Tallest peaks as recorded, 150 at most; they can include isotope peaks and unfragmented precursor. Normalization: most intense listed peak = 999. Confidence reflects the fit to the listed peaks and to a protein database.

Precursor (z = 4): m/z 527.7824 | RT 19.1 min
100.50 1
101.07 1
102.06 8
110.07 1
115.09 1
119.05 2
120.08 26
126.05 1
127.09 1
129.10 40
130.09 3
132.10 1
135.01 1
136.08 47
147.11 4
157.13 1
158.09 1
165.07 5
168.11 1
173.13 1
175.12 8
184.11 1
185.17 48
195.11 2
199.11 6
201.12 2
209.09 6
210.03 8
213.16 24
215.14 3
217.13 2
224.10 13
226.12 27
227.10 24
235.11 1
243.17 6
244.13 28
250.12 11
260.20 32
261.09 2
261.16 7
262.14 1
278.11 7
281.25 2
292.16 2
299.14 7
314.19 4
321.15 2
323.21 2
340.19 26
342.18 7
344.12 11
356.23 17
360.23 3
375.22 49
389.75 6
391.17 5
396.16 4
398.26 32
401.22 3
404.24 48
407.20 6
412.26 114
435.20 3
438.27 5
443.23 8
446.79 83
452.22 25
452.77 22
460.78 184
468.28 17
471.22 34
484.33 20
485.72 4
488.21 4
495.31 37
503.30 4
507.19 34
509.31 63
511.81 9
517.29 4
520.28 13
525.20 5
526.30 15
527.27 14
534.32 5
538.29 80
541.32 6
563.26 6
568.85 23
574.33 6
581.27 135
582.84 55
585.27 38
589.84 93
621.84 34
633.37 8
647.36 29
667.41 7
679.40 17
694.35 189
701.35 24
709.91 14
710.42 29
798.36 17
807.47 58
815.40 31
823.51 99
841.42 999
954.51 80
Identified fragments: 102.06 -> Imm-E | 120.08 -> Imm-F | 132.10 -> y1 | 136.08 -> Imm-Y | 226.12 -> b2-NH3 | 243.17 -> y2-NH3 | 260.20 -> y2 | 340.19 -> PEI internal | 342.18 -> PPF internal | 356.23 -> b3 | 375.22 -> y3 | 407.20 -> YDK internal | 412.26 -> b7++ | 460.78 -> b8++ | 468.28 -> LKPE internal | 471.22 -> PPFE internal | 484.33 -> b4 | 488.21 -> PFEN internal | 509.31 -> b9++ | 520.28 -> y4-H2O | 538.29 -> y4 | 574.33 -> b10-NH3++ | 582.84 -> b10++ | 585.27 -> PPFEN internal | 647.36 -> b11++ | 701.35 -> y5 | 710.42 -> b6 | 798.36 -> y6-NH3 | 815.40 -> y6 | 823.51 -> b7
Candidates, best first:
#1 KNLKPEIPPFENYYDKL: almost certain
Modifications: none; Elemental formula: C100H150N22O28; Calculated mass: 2107.0990 Da; Mass error: +0.7 ppm; Backbone bonds with an ion: 13 of 16; Protein match: Elongation factor 2, putative (BN1205_043820, B6KID3); Protein positions: 816-832; Organism: Toxoplasma gondii; Measured neutral mass: 2107.100 Da; Order not shown by the fragments: K1-L3, P5-E6
Likely interfering peptide: VIFLENYR/2 at m/z 527.29, with 175.12 -> y1 | 213.16 -> b2 | 360.23 -> b3 | 581.27 -> y4 | 694.35 -> y5 | 841.42 -> y6 | 954.51 -> y7

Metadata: The study's record names Toxoplasma gondii RH and Toxoplasma gondii PRU. Conditions of this sample: genotype: HA-Flag-tagged MORC, ku80 knockout; material: parasite cell extract, affinity purified eluate gel band; treatment: anti-FLAG pull-down of MORC. Proteins were proteolysed with trypsin.